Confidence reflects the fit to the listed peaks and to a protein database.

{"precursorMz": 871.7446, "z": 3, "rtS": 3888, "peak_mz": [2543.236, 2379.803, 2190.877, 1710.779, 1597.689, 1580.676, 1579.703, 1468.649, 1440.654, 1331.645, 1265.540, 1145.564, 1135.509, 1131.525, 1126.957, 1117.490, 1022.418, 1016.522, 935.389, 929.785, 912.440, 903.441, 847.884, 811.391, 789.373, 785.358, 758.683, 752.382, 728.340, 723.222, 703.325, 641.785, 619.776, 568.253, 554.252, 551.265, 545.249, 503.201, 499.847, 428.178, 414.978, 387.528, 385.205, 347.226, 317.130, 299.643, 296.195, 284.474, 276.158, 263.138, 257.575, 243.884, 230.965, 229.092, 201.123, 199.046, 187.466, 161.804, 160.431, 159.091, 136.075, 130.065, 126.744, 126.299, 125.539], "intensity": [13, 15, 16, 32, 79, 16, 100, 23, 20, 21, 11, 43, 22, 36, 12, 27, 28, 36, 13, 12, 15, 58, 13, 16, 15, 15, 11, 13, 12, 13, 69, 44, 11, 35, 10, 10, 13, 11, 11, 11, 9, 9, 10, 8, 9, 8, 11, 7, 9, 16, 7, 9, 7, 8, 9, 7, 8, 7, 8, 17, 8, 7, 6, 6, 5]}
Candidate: NNGGGHFNHSLFWEILSPNSEEK
Assignment confidence: 99%
Other candidates: n/a
Modifications: none | Error: +2.9 ppm | Share of listed intensity explained: 63% | Species: Staphylococcus aureus
Fragment ions:
imm. W	159.091
int. SL	201.123
b2	229.092
y2	276.158
int. PNSE	428.178
b10-NH3²⁺	503.201
b11²⁺	568.253
b12²⁺	641.785
y6	703.325
y8	903.441
b16²⁺	912.440
b9	935.389
y9	1016.522
b10	1022.418
b11-H2O	1117.490
b11	1135.509
y10	1145.564
b12-NH3	1265.540
y11	1331.645
a13	1440.654
b13	1468.649
b14-H2O	1579.703
b14-NH3	1580.676
b14	1597.689
b15	1710.779

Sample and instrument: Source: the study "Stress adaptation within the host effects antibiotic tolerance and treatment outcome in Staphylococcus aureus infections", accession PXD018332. The origin of the sample is Staphylococcus aureus. Recorded for this sample: extract: insoluble protein fraction, trypsin digest. Protein cleavage by trypsin. Acquisition instrument: Q Exactive.